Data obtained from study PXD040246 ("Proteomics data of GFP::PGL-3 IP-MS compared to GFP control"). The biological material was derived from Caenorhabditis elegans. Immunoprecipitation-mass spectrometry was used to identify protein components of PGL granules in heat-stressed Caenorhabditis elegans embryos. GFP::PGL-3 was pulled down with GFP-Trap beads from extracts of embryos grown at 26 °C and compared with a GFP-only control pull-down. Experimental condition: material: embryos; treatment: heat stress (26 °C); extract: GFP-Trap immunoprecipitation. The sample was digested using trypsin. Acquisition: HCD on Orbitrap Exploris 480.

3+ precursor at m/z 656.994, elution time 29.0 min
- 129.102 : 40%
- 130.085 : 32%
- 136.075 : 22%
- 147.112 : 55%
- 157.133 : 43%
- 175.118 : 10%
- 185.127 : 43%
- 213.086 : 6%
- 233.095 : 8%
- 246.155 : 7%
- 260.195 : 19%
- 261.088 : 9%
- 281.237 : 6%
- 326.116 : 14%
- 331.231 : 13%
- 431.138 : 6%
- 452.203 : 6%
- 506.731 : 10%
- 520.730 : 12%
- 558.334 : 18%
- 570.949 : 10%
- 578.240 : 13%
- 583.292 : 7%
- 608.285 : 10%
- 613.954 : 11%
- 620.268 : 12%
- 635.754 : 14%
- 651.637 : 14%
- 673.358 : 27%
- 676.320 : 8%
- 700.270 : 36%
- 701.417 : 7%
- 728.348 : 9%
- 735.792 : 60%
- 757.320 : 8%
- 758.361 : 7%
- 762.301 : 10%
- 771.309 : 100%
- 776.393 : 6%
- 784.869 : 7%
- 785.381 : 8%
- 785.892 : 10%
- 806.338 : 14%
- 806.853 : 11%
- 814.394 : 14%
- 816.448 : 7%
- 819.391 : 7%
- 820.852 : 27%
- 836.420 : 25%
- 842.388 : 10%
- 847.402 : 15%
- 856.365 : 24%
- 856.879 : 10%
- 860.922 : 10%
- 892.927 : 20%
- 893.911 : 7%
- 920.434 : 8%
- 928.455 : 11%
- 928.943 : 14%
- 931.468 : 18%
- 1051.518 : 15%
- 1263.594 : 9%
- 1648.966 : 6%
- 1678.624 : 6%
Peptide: LATDIKEM[Oxidation]SQYDAQLAR, probability 0.99
Chemical formula: C83H137N23O30S | Share of listed intensity explained: 27% | Bond coverage: 10 of 16 | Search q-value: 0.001 | Taxon: Caenorhabditis elegans | Precursor neutral mass: 1967.960 Da | Order not shown by the fragments: D4-I5, K6-M8, S9-Q10, A13-L15
Fragment matches:
- 129.102 : 40% [none]
- 130.085 : 32% [none]
- 136.075 : 22% [immonium Y]
- 147.112 : 55% [none]
- 157.133 : 43% [a2]
- 175.118 : 10% [y1]
- 185.127 : 43% [b2]
- 213.086 : 6% [none]
- 233.095 : 8% [none]
- 246.155 : 7% [y2]
- 260.195 : 19% [none]
- 261.088 : 9% [none]
- 281.237 : 6% [none]
- 326.116 : 14% [none]
- 331.231 : 13% [none]
- 431.138 : 6% [none]
- 452.203 : 6% [none]
- 506.731 : 10% [none]
- 520.730 : 12% [none]
- 558.334 : 18% [y5]
- 570.949 : 10% [none]
- 578.240 : 13% [none]
- 583.292 : 7% [none]
- 608.285 : 10% [none]
- 613.954 : 11% [none]
- 620.268 : 12% [none]
- 635.754 : 14% [none]
- 651.637 : 14% [none]
- 673.358 : 27% [y6]
- 676.320 : 8% [none]
- 700.270 : 36% [none]
- 701.417 : 7% [none]
- 728.348 : 9% [y12²⁺]
- 735.792 : 60% [none]
- 757.320 : 8% [none]
- 758.361 : 7% [none]
- 762.301 : 10% [none]
- 771.309 : 100% [none]
- 776.393 : 6% [none]
- 784.869 : 7% [none]
- 785.381 : 8% [none]
- 785.892 : 10% [none]
- 806.338 : 14% [none]
- 806.853 : 11% [none]
- 814.394 : 14% [none]
- 816.448 : 7% [none]
- 819.391 : 7% [y7-NH3]
- 820.852 : 27% [none]
- 836.420 : 25% [y7]
- 842.388 : 10% [y14²⁺]
- 847.402 : 15% [none]
- 856.365 : 24% [none]
- 856.879 : 10% [none]
- 860.922 : 10% [y15-CH4SO²⁺]
- 892.927 : 20% [y15²⁺]
- 893.911 : 7% [none]
- 920.434 : 8% [none]
- 928.455 : 11% [y16²⁺]
- 928.943 : 14% [none]
- 931.468 : 18% [none]
- 1051.518 : 15% [y9]
- 1263.594 : 9% [y11-CH4SO]
- 1648.966 : 6% [none]
- 1678.624 : 6% [none]